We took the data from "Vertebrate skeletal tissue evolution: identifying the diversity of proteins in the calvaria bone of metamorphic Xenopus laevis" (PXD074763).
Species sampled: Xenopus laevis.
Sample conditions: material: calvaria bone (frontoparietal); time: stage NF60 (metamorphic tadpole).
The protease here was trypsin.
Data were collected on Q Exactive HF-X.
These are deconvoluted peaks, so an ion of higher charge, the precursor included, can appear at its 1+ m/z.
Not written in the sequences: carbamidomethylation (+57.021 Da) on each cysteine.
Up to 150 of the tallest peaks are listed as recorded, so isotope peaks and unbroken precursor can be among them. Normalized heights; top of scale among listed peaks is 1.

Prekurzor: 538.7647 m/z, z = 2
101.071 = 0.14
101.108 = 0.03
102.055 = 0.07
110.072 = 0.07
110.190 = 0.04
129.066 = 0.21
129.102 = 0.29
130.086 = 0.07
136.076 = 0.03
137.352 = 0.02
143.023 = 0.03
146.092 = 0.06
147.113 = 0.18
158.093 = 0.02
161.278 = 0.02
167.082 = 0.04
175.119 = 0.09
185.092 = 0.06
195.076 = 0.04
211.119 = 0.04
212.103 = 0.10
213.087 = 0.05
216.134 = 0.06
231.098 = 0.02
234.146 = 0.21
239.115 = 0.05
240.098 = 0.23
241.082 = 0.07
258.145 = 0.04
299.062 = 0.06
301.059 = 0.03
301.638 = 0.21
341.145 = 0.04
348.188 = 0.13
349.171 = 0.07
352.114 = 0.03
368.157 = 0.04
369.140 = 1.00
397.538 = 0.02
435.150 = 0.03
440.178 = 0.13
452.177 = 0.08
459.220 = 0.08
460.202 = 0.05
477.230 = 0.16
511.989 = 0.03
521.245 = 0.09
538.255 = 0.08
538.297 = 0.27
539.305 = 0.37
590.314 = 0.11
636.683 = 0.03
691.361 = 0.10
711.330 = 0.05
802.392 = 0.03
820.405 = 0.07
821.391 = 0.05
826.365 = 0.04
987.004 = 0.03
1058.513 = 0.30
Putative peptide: QQETIENSK
Match probability: 0.99
Alternative assignments: n/a
Modifications: none; Theoretical neutral mass: 1075.5146 Da; Precursor error: +0.3 ppm; Share of listed intensity explained: 52%; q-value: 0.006; Precursor neutral mass: 1075.515 Da; Stretches of unproven order: none
Fragment ions: 147.113 y1 +K; 234.146 y2 +S; 348.188 y3 +N; 477.230 y4 +E; 590.314 y5 +I; 691.361 y6 +T; 820.405 y7 +E; 129.102 y1-H2O; 130.086 y1-NH3; 216.134 y2-H2O; 459.220 y4-H2O; 460.202 y4-NH3; 802.392 y7-H2O; 240.098 b2-NH3; 368.157 b3-H2O; 369.140 b3-NH3; 711.330 b6-H2O; 826.365 b7-NH3; 101.071 a1; 213.087 internal ET-H2O; 231.098 internal ET; 101.108 K immonium; 102.055 E immonium